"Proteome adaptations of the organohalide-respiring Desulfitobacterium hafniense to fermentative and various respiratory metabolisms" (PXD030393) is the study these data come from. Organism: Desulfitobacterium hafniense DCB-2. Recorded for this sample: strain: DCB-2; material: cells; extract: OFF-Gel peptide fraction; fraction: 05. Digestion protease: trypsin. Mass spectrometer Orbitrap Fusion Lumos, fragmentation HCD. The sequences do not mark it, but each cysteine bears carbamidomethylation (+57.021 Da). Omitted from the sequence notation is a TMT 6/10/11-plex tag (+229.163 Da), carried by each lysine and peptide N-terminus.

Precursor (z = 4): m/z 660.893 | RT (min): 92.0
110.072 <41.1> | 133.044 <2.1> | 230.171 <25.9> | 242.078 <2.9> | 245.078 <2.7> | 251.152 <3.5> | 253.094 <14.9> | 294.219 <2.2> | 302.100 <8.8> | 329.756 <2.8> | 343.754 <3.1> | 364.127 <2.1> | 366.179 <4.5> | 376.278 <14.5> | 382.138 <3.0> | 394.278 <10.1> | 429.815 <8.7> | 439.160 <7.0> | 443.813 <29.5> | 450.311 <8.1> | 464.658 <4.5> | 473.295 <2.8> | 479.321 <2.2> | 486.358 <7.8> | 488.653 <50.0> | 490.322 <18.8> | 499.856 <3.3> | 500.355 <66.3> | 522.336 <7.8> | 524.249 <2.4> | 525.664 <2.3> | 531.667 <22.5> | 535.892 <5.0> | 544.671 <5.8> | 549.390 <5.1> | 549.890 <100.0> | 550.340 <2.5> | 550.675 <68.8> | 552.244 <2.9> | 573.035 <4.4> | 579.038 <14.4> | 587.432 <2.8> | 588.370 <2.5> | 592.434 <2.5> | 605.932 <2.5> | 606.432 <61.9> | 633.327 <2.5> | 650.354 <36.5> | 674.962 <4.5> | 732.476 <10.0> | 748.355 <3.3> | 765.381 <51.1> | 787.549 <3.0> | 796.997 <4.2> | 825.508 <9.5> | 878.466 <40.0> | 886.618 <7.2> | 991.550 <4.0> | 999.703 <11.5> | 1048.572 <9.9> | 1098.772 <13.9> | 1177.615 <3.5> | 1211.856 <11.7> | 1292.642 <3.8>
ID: KVTVIVLHDEGILDCNK
Assignment confidence: confident, 99%
Modified residues: only the fixed ones
Chemical formula: C109[13C]12H205N26[15N]3O33S
Theoretical neutral mass: 2639.5289 Da
Explained intensity: 90%
Bond coverage: 16 of 16
Residues the ladder does not order: none
Ion assignments: [(110.07, "imm H"), (133.04, "imm C(cam)"), (230.17, "tag ion"), (245.08, "int DE"), (251.15, "int LH"), (253.09, "int HD"), (294.22, "b1++"), (302.10, "int DEG"), (343.75, "b2++"), (364.13, "int HDE-H2O"), (366.18, "int LHD"), (376.28, "y1"), (382.14, "int HDE"), (394.28, "b3++"), (439.16, "int HDEG"), (443.81, "b4++"), (450.31, "b8+++"), (473.30, "y2-NH3"), (488.65, "b9+++"), (490.32, "y2"), (500.36, "b5++"), (531.67, "b10+++"), (549.89, "b6++"), (550.68, "b11+++"), (587.43, "b1"), (588.37, "b12+++"), (606.43, "b7++"), (633.33, "y3-NH3"), (650.35, "y3"), (674.96, "b8++"), (732.48, "b9++"), (748.36, "y4-NH3"), (765.38, "y4"), (787.55, "b3"), (797.00, "b10++"), (825.51, "b11++"), (878.47, "y5"), (886.62, "b4"), (991.55, "y6"), (999.70, "b5"), (1048.57, "y7"), (1098.77, "b6"), (1177.62, "y8"), (1211.86, "b7"), (1292.64, "y9")]